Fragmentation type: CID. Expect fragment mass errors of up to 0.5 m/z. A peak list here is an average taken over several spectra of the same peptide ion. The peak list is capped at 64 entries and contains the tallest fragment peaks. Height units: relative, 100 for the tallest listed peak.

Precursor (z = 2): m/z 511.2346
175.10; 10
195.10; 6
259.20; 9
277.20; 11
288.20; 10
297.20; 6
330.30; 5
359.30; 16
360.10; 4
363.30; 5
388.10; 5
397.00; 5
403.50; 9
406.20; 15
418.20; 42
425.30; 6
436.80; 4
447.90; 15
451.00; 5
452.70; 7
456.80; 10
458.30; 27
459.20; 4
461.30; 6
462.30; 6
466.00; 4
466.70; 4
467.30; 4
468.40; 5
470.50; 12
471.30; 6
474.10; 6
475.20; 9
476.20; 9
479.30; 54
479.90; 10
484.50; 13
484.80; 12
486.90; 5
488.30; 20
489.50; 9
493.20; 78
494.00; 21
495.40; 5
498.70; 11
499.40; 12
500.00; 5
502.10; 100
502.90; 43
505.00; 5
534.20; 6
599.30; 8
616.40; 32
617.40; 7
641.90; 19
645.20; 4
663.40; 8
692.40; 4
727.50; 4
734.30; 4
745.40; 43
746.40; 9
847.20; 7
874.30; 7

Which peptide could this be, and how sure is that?
M[Oxidation]EEQEALR
Assignment confidence: 99%
Alternatives: none

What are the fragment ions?
175.10 is y1, 288.20 is y2, 359.30 is y3, 488.30 is y4, 616.40 is y5, 745.40 is y6, 277.20 is b2, 406.20 is b3, 534.20 is b4, 663.40 is b5, 734.30 is b6, 599.30 is y5-NH3, 727.50 is y6-H2O, 259.20 is b2-H2O, 388.10 is b3-H2O, 645.20 is b5-H2O, 502.10 is precursor-H2O^2, 360.10 is y3+i, 617.40 is y5+i, 746.40 is y6+i

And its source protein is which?
Uncharacterized protein C3B8.09 (SPBC3B8.09, Q1MTS0), residues 143 to 150.

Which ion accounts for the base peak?
m/z: 502.10 | Ion: precursor-H2O^2 | Description: the whole peptide after loss of water

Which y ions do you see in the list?
y1, y2, y3, y4, y5 and y6.

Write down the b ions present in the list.
b2, b3, b4, b5 and b6.